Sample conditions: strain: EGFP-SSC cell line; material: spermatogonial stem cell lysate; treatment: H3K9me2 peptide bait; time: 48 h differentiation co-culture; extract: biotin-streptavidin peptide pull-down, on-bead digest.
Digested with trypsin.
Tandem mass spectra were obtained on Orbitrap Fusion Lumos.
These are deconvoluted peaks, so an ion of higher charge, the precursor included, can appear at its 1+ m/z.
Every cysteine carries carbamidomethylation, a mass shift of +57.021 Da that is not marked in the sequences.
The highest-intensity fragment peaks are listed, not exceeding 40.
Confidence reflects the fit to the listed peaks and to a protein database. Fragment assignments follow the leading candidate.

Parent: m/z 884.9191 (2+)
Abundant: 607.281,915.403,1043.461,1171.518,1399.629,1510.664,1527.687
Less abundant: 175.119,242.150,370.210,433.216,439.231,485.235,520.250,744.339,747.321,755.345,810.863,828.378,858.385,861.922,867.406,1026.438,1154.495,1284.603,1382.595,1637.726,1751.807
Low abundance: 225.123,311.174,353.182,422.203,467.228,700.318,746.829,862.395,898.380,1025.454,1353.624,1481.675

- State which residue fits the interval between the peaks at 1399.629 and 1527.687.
  The gap comes to 128.058. The residue that fits is glutamine (Q), residue mass 128.059.

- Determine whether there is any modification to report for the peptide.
  Yes, formylation on S4.

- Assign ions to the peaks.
  175.119	y(1)
225.123	b(2)-NH3
242.150	b(2)
353.182	b(3)-NH3
370.210	b(3)
433.216	y(4)
467.228	b(4)-H2O
485.235	b(4)
520.250	y(5)
607.281	y(6)
700.318	y(13)++
744.339	y(7)
755.345	y(14)-H2O++
828.378	y(15)++
858.385	y(8)
898.380	y(9)-NH3
915.403	y(9)
1025.454	y(10)-H2O
1026.438	y(10)-NH3
1043.461	y(10)
1154.495	y(11)-NH3
1171.518	y(11)
1284.603	y(12)
1382.595	y(13)-NH3
1399.629	y(13)
1510.664	y(14)-NH3
1527.687	y(14)
1637.726	y(15)-H2O

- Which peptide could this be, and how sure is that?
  {"LQQS[Formyl]LQQGNHSSGSNR": "90%"}

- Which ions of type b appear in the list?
  b2, b3 and b4.